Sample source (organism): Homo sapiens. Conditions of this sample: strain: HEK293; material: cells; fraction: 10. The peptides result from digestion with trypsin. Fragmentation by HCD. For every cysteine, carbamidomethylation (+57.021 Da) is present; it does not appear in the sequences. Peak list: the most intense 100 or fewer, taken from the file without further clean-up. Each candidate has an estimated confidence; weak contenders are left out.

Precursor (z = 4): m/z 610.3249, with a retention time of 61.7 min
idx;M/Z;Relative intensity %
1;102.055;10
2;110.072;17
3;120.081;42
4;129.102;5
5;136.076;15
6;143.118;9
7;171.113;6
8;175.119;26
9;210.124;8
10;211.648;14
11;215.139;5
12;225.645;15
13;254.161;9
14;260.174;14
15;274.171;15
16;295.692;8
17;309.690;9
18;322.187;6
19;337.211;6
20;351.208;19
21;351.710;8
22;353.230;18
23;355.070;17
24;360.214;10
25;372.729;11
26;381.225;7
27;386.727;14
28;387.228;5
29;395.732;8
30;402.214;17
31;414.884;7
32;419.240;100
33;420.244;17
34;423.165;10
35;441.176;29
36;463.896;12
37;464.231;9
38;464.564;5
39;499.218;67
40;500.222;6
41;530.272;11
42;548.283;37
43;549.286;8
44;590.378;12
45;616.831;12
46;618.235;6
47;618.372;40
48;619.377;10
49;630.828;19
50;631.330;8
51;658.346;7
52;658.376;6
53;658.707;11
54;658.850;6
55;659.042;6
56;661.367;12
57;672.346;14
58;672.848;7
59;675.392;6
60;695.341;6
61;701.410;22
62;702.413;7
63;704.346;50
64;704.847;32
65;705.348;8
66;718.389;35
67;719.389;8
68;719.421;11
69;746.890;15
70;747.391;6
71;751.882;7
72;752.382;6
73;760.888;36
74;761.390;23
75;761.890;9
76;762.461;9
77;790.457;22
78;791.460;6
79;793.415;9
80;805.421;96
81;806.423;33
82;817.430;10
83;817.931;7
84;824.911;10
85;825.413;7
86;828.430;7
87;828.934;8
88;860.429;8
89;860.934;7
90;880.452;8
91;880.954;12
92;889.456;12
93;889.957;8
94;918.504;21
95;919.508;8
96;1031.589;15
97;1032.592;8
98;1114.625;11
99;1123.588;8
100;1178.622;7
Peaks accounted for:
102.055 imm E
110.072 imm H
120.081 imm F
143.118 GL-CO internal
171.113 GL internal
175.119 y1
210.124 y3^2
225.645 b4^2
254.161 b2
274.171 b5^2
309.690 b6^2
322.187 y2
351.208 b7-H2O^2
351.710 b7-H2O^2+i
353.230 b3
360.214 b7^2
386.727 b8-H2O^2
387.228 b8-H2O^2+i
395.732 b8^2
402.214 y3-NH3
419.240 y3
420.244 y3+i
530.272 y4-H2O
548.283 y4
549.286 y4+i
590.378 a6
618.372 b6
619.377 b6+i
630.828 b12^2
631.330 b12^2+i
658.346 y11^2
658.850 y11^2+i
661.367 y5
695.341 b13-H2O^2
701.410 b7-H2O
702.413 b7-H2O+i
704.346 b13^2
704.847 b13^2+i
705.348 b13^2+2i
718.389 y6
719.389 y6+i
719.421 b7
751.882 b14-H2O^2
752.382 b14-H2O^2+i
760.888 b14^2
761.390 b14^2+i
761.890 b14^2+2i
762.461 a8
790.457 b8
791.460 b8+i
805.421 y7
806.423 y7+i
817.430 b15^2
817.931 b15^2+i
824.911 y14^2
825.413 y14^2+i
828.430 y15-CH4SO^2
828.934 y15-CH4SO^2+i
860.429 y15^2
860.934 y15^2+i
880.452 b17-H2O^2
880.954 b17-H2O^2+i
889.456 b17^2
889.957 b17^2+i
918.504 y8
919.508 y8+i
1031.589 y9
1032.592 y9+i
1114.625 y10-CH4SO
1123.588 b11
1178.622 y10
Proposed peptide: PRVPPATAFEGHM[+15.9949]LLSGLEPFR
Assignment confidence: 0.99
Runners-up: none
Mods: oxidation on M13
Chemical formula: C111H172N30O30S
Calculated mass: 2437.2576 Da
Error: +5.3 ppm
Intensity explained: 77%
Source protein: Methionine synthase (MTR, Q99707)
Species: Homo sapiens
Measured neutral mass: 2437.270 Da